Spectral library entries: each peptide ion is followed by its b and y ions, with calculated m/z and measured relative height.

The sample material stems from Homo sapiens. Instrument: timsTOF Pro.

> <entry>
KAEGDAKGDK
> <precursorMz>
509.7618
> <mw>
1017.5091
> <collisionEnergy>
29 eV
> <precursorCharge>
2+
m/z 319.16: 13 (y3)
m/z 329.18: 29 (b3)
m/z 447.26: 31 (y4)
m/z 501.23: 31 (b5)
m/z 518.29: 73 (y5)
m/z 572.27: 49 (b6)
m/z 633.32: 49 (y6)
m/z 690.34: 56 (y7)
m/z 757.38: 26 (b8)
m/z 819.38: 36 (y8)
m/z 872.41: 57 (b9)
m/z 890.42: 100 (y9)
//

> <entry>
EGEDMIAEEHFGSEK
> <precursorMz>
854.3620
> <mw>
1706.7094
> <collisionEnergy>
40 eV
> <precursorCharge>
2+
m/z 276.16: 15 (y2)
m/z 316.11: 14 (b3)
m/z 420.21: 59 (y4)
m/z 431.14: 40 (b4)
m/z 562.18: 100 (b5)
m/z 567.28: 44 (y5)
m/z 675.27: 31 (b6)
m/z 704.34: 38 (y6)
m/z 746.30: 31 (b7)
m/z 833.38: 15 (y7)
m/z 875.35: 16 (b8)
m/z 962.42: 29 (y8)
m/z 1004.39: 12 (b9)
m/z 1033.46: 75 (y9)
m/z 1146.54: 56 (y10)
//

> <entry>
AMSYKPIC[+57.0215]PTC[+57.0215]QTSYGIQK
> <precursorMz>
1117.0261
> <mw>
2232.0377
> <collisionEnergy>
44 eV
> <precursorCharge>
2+
m/z 445.28: 93 (y4)
m/z 581.28: 100 (b5)
m/z 608.34: 64 (y5)
m/z 791.41: 44 (b7)
m/z 796.42: 53 (y7)
m/z 951.44: 58 (b8)
m/z 1084.51: 53 (y9)
m/z 1149.54: 24 (b10)
m/z 1652.78: 98 (y14)
//

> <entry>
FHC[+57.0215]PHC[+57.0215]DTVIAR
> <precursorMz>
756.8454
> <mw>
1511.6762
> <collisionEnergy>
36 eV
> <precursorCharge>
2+
m/z 285.13: 100 (b2)
m/z 445.17: 55 (b3)
m/z 559.36: 61 (y5)
m/z 674.38: 19 (y6)
m/z 954.33: 34 (b7)
m/z 1068.53: 19 (y9)
m/z 1228.56: 33 (y10)
//

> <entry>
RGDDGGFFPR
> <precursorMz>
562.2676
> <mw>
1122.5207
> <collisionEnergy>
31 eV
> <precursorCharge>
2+
m/z 214.13: 28 (b2)
m/z 272.17: 91 (y2)
m/z 329.16: 45 (b3)
m/z 419.24: 26 (y3)
m/z 444.18: 100 (b4)
m/z 558.23: 52 (b6)
m/z 623.33: 47 (y5)
m/z 680.35: 49 (y6)
m/z 705.30: 63 (b7)
m/z 795.38: 21 (y7)
m/z 852.36: 21 (b8)
m/z 910.41: 24 (y8)
m/z 949.42: 11 (b9)
m/z 967.43: 22 (y9)
//